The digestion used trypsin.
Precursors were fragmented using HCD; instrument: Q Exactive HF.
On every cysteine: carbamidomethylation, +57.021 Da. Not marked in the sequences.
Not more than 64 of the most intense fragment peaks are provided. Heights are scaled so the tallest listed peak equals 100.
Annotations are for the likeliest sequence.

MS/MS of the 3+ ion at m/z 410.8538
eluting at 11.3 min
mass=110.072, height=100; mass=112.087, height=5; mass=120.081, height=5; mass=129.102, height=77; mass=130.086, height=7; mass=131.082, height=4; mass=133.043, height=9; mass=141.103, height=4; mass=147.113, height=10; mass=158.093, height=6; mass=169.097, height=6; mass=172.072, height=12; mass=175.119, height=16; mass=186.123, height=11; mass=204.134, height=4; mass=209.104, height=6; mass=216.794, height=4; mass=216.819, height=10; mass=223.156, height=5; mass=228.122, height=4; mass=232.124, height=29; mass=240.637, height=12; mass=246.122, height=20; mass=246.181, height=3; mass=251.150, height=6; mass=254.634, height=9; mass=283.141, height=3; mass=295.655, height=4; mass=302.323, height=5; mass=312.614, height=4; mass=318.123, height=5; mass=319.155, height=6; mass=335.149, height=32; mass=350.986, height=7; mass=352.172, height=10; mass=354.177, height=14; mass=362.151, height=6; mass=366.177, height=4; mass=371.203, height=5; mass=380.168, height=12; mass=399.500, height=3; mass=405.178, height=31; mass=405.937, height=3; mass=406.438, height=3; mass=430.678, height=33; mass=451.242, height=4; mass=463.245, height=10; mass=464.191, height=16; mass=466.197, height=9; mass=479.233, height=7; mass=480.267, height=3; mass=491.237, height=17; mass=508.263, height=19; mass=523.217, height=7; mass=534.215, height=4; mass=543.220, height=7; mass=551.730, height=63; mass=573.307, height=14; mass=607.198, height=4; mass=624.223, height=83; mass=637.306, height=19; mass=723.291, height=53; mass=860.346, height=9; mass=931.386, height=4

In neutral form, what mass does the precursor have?
1229.540 Da, the result of (m/z minus 1.00728) times 3.

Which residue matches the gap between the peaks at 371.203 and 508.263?
For a gap of 137.060, the match is histidine (H), with residue mass 137.059.

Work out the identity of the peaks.
ion	m/z
y(1) +R	175.119
y(2) +C	335.149
y(3) +E	464.191
y(4) +C	624.223
y(4)^2	312.614
y(5) +V	723.291
y(5)^2	362.151
y(6) +H	860.346
y(6)^2	430.678
y(7) +A	931.386
y(7)^2	466.197
y(8)^2 +N	523.217
y(9)^2 +G	551.730
b(2) +KG	186.123
b(4) +NA	371.203
b(5) +H	508.263
b(5)^2	254.634
y(1)-17	158.093
y(2)-17	318.123
y(4)-17	607.198
y(9)-17^2	543.220
b(2)-17	169.097
b(3)-17	283.141
b(4)-17	354.177
b(5)-17	491.237
b(5)-17^2	246.122
b(6)-17^2	295.655
a(5)	480.267
parent-17^3	405.178
GN internal	172.072
AH internal	209.104
GNAH internal	380.168
imm. H	110.072
imm. R-17	112.087
imm. C(cam)	133.043

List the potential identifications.
#1 KGNAHVCECR | 99%